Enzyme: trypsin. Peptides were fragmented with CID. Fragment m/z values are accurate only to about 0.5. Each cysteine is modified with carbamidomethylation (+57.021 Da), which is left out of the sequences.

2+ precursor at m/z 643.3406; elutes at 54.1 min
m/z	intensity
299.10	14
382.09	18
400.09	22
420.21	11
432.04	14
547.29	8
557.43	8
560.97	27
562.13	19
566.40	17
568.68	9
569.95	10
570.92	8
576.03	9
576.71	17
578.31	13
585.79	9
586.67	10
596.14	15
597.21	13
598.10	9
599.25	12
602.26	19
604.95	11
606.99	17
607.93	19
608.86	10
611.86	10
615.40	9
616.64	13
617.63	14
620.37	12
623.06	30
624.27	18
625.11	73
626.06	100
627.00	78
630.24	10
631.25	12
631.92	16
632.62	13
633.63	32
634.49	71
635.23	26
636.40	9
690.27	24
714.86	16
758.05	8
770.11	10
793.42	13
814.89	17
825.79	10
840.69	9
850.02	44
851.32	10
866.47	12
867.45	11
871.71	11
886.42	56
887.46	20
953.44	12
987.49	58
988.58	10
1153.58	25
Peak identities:
m/z 634.49: prec-H2O 2+
m/z 987.49: y11
m/z 886.42: y10
m/z 1153.58: b14
m/z 690.27: y8
m/z 400.09: b5
m/z 887.46: y10 13C
m/z 382.09: b5-H2O
m/z 299.10: b4
m/z 578.31: b7-H2O
m/z 866.47: b11
m/z 953.44: b12
m/z 420.21: y4
m/z 988.58: y11 13C
Candidate: GGLATPVGGGVSSLN
P(correct): 99%
Backbone bonds with an ion: 6 of 14
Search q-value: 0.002
Cleavage: one end was not made by the enzyme
Order taken from the database: G1-A4, P6-V7, G8-V11, S13-L14